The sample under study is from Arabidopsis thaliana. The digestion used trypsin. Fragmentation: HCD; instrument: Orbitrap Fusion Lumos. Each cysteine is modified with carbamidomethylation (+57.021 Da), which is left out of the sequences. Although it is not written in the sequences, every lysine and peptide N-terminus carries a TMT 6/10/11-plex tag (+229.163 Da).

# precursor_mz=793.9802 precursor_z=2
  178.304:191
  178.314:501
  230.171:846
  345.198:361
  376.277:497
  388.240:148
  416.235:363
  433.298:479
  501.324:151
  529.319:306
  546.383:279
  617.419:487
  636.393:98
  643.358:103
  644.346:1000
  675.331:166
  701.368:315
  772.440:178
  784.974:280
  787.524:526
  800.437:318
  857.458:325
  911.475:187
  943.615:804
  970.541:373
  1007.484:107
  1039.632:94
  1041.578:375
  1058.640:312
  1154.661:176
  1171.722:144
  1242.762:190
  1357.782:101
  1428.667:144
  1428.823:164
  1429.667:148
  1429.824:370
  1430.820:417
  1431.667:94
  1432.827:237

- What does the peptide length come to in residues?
  It contains 12 residues.

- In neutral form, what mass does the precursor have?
  The value is 1585.946 Da, the product of (m/z − 1.00728) and 2.

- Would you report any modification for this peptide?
  No modification to report.

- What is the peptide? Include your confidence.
  DAIDGVGIALGK (almost certain)

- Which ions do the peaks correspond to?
  b4 = 644.346, intact tag = 230.171, y8 = 943.615, y6 = 787.524, y1 = 376.277, y4 = 617.419, y2 = 433.298, b9 = 1041.578, b8 = 970.541, b2 = 416.235, b1 = 345.198, b7 = 857.458, b6 = 800.437, b5 = 701.368, y9 = 1058.640, b3 = 529.319, prec-H2O²⁺ = 784.974, y3 = 546.383, y11 = 1242.762, a6 = 772.440, b10 = 1154.661, a3 = 501.324, a2 = 388.240, y10 = 1171.722

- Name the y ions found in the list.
  y1, y2, y3, y4, y6, y8, y9, y10 and y11.

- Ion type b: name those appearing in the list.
  b1, b2, b3, b4, b5, b6, b7, b8, b9 and b10.

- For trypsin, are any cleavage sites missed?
  No missed sites.

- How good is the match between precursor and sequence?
  The theoretical m/z is 793.9795, which gives an error of +0.8 ppm.